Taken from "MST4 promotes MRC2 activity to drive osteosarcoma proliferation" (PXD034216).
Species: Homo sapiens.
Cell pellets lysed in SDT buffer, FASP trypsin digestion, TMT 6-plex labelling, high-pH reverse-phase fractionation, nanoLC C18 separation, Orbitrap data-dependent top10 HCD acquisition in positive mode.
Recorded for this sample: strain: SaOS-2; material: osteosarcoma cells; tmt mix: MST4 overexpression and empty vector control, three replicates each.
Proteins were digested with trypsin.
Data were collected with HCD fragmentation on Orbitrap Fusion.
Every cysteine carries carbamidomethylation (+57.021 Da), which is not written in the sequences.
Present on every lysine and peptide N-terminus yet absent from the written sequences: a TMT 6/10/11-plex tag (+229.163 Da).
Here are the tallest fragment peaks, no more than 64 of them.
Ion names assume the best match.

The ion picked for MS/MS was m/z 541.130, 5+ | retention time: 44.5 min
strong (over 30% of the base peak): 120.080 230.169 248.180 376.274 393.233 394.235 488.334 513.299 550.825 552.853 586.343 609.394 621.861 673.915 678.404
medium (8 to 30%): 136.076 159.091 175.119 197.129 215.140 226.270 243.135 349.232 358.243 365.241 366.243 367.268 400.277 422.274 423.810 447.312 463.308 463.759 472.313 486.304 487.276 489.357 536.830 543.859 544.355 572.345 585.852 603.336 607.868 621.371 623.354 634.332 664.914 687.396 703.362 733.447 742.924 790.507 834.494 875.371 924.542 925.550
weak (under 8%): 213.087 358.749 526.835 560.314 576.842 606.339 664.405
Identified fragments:
internal LE-CO	215.140
cleaved tag	230.169
internal LE	243.135
b2^2+	358.243
y2^2+	367.268
y1	376.274
b3^2+	422.274
y3^2+	423.810
b4^2+	486.304
y4^2+	488.334
b5^2+	550.825
y5^2+	552.853
b6^2+	586.343
y6^2+	609.394
b7^2+	621.861
y7-H2O^2+	664.914
y7^2+	673.915
b8^2+	678.404
b9^2+	742.924
Shortlist:
  QKQQEAALELEELKK (99%)
Mods: only the fixed ones; Formula: C109[13C]16H213N25[15N]4O35; Intensity explained: 51%; Backbone bonds with an ion: 13 of 14; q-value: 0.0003; Source protein: Caldesmon (CALD1, Q05682); Protein positions: 556-570